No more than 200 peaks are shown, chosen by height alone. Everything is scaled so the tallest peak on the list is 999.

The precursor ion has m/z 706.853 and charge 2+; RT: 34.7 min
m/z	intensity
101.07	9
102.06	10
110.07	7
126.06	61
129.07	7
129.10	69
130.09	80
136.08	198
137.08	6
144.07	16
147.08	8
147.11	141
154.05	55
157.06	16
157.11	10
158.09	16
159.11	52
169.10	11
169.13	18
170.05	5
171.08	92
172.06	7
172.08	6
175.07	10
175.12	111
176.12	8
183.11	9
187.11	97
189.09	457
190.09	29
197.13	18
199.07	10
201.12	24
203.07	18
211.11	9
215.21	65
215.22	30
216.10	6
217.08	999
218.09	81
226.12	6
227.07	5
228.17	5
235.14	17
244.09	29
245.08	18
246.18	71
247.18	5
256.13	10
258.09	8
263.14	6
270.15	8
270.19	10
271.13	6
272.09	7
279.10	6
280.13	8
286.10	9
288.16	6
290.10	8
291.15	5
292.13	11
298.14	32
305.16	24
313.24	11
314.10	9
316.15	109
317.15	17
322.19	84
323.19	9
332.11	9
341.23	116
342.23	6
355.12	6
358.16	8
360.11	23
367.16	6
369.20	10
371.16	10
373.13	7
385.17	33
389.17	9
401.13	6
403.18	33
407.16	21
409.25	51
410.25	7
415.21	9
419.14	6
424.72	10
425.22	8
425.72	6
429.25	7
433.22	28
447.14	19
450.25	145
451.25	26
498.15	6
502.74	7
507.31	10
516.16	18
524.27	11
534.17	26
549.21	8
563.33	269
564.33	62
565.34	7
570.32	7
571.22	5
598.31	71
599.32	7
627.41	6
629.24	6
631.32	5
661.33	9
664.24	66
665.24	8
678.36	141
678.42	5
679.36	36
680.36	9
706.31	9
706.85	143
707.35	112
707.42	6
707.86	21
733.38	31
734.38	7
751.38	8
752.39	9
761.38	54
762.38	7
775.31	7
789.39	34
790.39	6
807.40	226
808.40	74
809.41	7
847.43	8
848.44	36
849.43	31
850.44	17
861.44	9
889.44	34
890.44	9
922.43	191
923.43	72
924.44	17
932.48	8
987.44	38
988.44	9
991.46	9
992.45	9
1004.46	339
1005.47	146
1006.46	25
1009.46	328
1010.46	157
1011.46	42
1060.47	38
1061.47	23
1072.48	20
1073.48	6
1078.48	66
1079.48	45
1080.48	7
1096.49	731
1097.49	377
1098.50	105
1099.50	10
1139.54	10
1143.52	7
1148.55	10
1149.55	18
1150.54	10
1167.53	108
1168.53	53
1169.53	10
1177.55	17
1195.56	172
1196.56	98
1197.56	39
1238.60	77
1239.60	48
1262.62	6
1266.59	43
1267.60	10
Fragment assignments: 101.07 = immonium Q, 129.10 = y1-H2O+, 130.09 = y1-NH3+, 136.08 = immonium Y, 137.08 = immonium Y iso1, 147.11 = y1+, 228.17 = y2-H2O+, 246.18 = y2+, 247.18 = y2+ iso1, 270.19 = b2+, 291.15 = b5-NH3++, 313.24 = a3+, 341.23 = b3+, 342.23 = b3+ iso1, 407.16 = internal-YQD, 409.25 = y3+, 410.25 = y3+ iso1, 502.74 = b8++, 524.27 = y4+, 549.21 = internal-PC[Carbamidomethyl]YQ, 570.32 = a5+, 598.31 = b5+, 599.32 = b5+ iso1, 664.24 = internal-PC[Carbamidomethyl]YQD, 665.24 = internal-PC[Carbamidomethyl]YQD iso1, 706.85 = p++, 707.35 = p++ iso1, 707.86 = p++ iso2, 761.38 = b6+, 762.38 = b6+ iso1, 861.44 = a7+, 889.44 = b7+, 890.44 = b7+ iso1, 987.44 = b8-NH3+, 988.44 = b8-NH3+ iso1, 1004.46 = b8+, 1005.47 = b8+ iso1, 1006.46 = b8+ iso2, 1072.48 = y8+, 1073.48 = y8+ iso1, 1139.54 = a9+, 1143.52 = y9+, 1167.53 = b9+, 1168.53 = b9+ iso1, 1169.53 = b9+ iso2, 1238.60 = y10-H2O+, 1239.60 = y10-H2O+ iso1, 1266.59 = b10+, 1267.60 = b10+ iso1
Putative peptide: RIAPC[Carbamidomethyl]YQDYVK (prob. 0.99)
Modified residues: carbamidomethylation on C5
Cleavages seen: 8 of 10
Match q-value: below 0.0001
Source protein: Integrin alpha-4 (ITGA4, P13612)
Measured neutral mass: 1411.691 Da
Order not shown by the fragments: R1-I2, P4-C5

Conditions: Experimental condition: material: SDS-PAGE gel band of immunoprecipitate; treatment: immunoprecipitation with monoclonal antibody; extract: antibody pull-down, in-gel digest. Enzymatic digestion was performed using trypsin. Fragmentation was done with HCD.